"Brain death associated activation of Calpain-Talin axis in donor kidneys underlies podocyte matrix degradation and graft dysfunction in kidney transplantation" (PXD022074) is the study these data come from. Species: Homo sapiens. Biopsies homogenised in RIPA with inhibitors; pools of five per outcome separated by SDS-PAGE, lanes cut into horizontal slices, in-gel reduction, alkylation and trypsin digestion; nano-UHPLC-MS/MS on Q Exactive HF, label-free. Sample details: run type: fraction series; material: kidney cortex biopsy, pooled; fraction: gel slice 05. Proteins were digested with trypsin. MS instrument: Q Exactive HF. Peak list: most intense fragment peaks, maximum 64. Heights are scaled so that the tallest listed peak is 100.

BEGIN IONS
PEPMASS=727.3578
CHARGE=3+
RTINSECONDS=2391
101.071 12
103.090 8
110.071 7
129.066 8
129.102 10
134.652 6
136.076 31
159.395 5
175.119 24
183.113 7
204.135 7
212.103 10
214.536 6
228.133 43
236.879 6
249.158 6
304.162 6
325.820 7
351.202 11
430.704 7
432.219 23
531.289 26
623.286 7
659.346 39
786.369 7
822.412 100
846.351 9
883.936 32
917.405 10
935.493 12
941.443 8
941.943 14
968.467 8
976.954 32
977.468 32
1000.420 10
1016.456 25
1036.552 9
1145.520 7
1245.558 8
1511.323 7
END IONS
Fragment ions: y1 +R = 175.119, y2 +E = 304.162, y3 +Q = 432.219, y4 +V = 531.289, y5 +Q = 659.346, y6 +Y = 822.412, y7 +L = 935.493, y8 +T = 1036.552, y14 2+ = 883.936, y15 2+ +D = 941.443, y16 2+ +A = 976.954, b2 +GA = 129.066, b3 +V = 228.133, b8 = 786.369, b10 +TE = 1016.456, b12 +QT = 1245.558, b12 2+ = 623.286, y16-NH3 2+ = 968.467, a2 = 101.071, Y immonium = 136.076, y15 2+ M+1 = 941.943
Ranking: {"GAVADTRDTEQTLYQVQER": "firm"}
Molecular formula: C90H146N28O35; Precursor mass error: +0.5 ppm; Source protein: Laminin subunit beta-2 (LAMB2, P55268); Neutral mass: 2179.052 Da; Order not shown by the fragments: G1-A2, T6-D8, T9-E10